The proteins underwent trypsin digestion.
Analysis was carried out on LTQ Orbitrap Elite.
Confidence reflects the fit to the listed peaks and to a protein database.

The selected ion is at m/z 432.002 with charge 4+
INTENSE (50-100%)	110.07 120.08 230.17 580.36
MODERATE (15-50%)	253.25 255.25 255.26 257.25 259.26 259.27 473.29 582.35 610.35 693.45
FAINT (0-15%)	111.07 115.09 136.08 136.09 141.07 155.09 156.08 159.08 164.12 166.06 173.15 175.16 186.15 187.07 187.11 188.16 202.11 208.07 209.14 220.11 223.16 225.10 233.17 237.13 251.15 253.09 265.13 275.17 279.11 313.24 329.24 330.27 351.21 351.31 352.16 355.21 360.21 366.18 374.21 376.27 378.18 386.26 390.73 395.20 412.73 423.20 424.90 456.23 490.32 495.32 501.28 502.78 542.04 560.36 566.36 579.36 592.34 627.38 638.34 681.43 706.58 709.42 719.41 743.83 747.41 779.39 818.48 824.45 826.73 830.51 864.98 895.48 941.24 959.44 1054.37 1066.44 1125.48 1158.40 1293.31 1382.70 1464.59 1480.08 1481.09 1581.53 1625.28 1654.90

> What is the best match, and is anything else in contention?
1. ADVHK[TMT6plex]DHIFGK[TMT6plex]: 0.99

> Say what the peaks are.
580.36 = y3, 110.07 = imm. H, 230.17 = tag ion, 120.08 = imm. F, 610.35 = HK[TMT6plex]D internal, 693.45 = y4, 376.27 = y1, 187.07 = b2, 709.42 = DVHK[TMT6plex] internal, 895.48 = b6, 159.08 = a2, 352.16 = DVH internal, 395.20 = a4, 423.20 = b4, 747.41 = HK[TMT6plex]DH internal, 390.73 = b5^2, 830.51 = y5, 366.18 = DHI internal

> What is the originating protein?
Large ribosomal subunit protein uL18 (MGAL_10B016514, A0A8B6GGN9), residues 190 to 200.